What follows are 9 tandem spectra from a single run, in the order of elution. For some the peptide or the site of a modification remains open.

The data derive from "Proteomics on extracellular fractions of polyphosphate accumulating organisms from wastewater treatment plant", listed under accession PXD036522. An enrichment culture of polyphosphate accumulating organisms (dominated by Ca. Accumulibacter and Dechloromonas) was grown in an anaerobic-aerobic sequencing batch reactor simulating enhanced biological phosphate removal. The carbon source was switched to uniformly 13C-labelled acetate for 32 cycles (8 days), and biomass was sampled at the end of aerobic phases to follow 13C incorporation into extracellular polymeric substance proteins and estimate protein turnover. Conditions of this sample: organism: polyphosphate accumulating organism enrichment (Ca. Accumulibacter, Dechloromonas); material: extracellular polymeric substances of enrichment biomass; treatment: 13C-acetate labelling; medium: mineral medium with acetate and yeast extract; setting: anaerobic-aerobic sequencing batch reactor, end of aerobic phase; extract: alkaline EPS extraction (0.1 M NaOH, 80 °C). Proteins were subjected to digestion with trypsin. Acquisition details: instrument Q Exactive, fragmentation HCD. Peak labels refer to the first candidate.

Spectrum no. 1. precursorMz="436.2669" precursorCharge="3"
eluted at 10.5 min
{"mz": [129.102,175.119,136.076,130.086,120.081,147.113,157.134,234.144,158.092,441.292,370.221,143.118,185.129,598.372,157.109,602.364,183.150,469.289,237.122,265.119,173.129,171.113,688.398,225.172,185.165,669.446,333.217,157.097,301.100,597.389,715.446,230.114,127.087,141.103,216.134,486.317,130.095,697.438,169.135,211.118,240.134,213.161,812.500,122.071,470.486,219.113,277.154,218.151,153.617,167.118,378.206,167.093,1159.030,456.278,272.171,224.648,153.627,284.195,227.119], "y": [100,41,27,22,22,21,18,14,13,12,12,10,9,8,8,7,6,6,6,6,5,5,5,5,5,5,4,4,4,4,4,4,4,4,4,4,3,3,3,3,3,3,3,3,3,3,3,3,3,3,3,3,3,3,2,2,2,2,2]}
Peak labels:
mz,ion
129.10,y1-H2O
130.09,y1-NH3
136.08,immonium Y
147.11,y1
211.12,b2-NH3
216.13,y2-H2O
234.14,y2
333.22,y3
370.22,b4
378.21,internal TYL
441.29,a5
469.29,b5
597.39,b6
Top candidate: RAAAVKTYLVSK (highly likely, 90%)
Modifications: none; Residues the ladder does not order: R1-A4, T7-L9

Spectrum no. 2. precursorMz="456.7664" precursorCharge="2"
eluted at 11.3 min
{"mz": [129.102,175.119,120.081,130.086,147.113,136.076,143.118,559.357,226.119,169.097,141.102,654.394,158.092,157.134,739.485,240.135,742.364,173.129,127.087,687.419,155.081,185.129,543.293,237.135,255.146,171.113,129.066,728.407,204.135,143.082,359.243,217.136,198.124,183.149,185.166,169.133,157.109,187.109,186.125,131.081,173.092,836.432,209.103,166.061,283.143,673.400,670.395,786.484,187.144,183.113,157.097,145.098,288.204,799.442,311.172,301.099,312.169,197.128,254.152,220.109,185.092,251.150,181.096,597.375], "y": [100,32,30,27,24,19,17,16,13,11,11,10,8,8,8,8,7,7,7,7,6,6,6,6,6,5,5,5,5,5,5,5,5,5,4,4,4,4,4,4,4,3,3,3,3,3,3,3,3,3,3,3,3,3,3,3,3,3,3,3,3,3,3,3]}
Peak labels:
mz,ion
129.07,b2
157.11,y1-H2O
158.09,y1-NH3
175.12,y1
198.12,a3
226.12,b3
288.20,y2
359.24,y3
559.36,y5
670.40,y6-NH3
687.42,y6
Top candidate: AGPQTVALR (highly likely, 85%)
Modifications: none; Residues the ladder does not order: A1-G2, T5-V6

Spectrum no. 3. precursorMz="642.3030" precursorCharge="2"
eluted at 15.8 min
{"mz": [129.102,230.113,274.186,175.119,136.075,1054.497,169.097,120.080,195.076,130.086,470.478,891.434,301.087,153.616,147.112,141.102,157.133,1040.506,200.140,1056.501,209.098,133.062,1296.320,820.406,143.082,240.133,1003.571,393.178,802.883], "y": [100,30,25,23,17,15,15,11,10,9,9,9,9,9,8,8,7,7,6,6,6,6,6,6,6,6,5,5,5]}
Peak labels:
mz,ion
136.08,immonium Y
175.12,y1
230.11,b2
274.19,y2
393.18,b3
891.43,y8
1054.50,y9
Top candidate: TQYAMATQDVR (highly likely, 85%)
Modifications: none; Residues the ladder does not order: T1-Q2, A4-D9

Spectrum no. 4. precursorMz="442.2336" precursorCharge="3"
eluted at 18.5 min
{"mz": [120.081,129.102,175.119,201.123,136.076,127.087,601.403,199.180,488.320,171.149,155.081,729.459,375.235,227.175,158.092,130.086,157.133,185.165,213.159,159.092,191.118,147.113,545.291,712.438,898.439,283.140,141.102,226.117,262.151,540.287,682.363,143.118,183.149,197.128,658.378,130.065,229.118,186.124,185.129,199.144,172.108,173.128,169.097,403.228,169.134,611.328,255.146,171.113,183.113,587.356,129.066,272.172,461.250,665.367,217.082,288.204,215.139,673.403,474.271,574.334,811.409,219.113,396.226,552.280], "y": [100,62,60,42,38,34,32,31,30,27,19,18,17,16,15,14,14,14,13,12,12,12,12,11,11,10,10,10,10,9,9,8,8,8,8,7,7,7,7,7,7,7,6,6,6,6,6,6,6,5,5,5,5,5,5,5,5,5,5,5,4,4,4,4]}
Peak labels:
mz,ion
158.09,y1-NH3
171.15,a2
175.12,y1
199.14,b2
403.23,y3
540.29,y4
611.33,y5
682.36,y6
811.41,y7
898.44,y8
Top candidate: VVDLSEAAHVER (almost certain, 98%)
Modifications: none; Residues the ladder does not order: D3-L4, V10-E11

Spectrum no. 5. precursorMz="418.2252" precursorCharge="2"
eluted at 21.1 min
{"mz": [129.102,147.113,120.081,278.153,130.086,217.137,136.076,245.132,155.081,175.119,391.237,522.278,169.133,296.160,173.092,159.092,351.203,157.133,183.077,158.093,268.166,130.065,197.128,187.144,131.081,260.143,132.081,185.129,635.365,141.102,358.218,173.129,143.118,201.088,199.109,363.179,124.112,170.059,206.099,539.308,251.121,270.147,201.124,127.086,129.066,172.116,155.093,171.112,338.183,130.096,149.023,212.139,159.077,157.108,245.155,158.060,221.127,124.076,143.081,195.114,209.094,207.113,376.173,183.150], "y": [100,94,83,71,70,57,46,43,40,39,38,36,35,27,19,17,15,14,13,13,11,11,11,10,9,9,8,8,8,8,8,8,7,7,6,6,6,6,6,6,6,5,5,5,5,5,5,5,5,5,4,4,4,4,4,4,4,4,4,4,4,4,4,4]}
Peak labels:
mz,ion
129.10,y1-H2O
130.09,y1-NH3
147.11,y1
173.09,a2
183.08,b2-H2O
201.09,b2
260.14,y2-H2O
278.15,y2
296.16,b3-H2O
358.22,internal LML
376.17,internal MLM
391.24,y3
522.28,y4
635.37,y5
Top candidate: EALMLMK (highly likely, 90%)
Modifications: none; Residues the ladder does not order: E1-A2

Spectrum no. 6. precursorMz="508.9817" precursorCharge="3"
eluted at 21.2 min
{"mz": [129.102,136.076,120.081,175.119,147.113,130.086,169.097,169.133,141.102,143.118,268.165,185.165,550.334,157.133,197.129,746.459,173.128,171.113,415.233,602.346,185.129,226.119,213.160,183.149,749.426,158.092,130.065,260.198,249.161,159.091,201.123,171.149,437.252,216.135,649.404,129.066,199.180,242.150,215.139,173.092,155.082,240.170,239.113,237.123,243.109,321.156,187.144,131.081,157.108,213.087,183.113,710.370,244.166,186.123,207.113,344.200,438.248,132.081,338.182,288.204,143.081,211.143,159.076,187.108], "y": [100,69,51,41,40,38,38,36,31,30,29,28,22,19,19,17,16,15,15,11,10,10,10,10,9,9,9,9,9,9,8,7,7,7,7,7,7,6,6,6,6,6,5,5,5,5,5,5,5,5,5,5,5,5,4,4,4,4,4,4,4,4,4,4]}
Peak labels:
mz,ion
136.08,immonium Y
157.11,y1-H2O
158.09,y1-NH3
175.12,y1
185.17,a2
213.16,b2
321.16,y2-NH3
338.18,y2
437.25,y3
550.33,y4
649.40,y5
746.46,y6
Top candidate: VLTHSKIPVLVYR (highly likely, 90%)
Modifications: none; Residues the ladder does not order: V1-L2, T3-I7

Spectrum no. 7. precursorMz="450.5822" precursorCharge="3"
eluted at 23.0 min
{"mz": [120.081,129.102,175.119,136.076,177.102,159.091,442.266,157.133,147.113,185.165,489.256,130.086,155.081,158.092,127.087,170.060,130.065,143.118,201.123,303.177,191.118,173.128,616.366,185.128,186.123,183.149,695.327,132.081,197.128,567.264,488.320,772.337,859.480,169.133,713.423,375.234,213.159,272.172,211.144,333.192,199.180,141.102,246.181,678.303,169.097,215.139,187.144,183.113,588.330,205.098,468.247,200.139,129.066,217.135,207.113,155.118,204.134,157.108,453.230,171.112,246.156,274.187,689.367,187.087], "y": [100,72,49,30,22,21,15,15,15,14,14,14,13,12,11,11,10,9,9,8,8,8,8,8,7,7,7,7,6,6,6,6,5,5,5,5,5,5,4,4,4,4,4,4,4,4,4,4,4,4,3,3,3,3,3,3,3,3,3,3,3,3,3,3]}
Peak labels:
mz,ion
120.08,immonium F
157.11,y1-H2O
158.09,y1-NH3
159.09,immonium W
175.12,y1
191.12,a2
246.16,y2
303.18,y3
489.26,y4
588.33,y5
859.48,y8
Top candidate: AFSGKGTLVWGAR (more likely than not, 80%)

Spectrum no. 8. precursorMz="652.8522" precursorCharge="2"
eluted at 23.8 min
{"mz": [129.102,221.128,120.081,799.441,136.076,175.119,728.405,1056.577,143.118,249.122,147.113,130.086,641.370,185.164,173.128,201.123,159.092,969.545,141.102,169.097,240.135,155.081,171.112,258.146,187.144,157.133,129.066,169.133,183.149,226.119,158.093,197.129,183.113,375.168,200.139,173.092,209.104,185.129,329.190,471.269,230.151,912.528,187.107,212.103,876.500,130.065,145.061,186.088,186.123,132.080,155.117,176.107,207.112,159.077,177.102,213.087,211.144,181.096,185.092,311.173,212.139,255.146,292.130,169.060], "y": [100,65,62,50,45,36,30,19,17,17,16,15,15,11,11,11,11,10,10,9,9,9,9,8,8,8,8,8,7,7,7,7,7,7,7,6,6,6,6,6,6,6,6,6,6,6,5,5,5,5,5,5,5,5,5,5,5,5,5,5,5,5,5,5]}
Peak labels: nothing assigned
Top candidate: unassigned

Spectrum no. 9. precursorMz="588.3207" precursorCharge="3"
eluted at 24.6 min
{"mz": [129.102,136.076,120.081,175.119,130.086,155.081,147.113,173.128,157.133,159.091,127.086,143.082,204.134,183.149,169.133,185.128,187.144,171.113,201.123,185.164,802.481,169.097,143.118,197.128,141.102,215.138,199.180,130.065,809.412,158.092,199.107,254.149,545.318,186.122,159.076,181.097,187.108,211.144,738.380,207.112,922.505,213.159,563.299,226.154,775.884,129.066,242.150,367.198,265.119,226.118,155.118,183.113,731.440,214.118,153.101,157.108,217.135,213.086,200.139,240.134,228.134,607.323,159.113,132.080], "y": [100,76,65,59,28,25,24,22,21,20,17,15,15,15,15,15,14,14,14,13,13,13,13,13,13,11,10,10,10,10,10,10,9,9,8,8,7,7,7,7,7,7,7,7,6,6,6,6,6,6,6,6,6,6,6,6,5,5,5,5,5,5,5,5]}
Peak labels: nothing assigned
Top candidate: unknown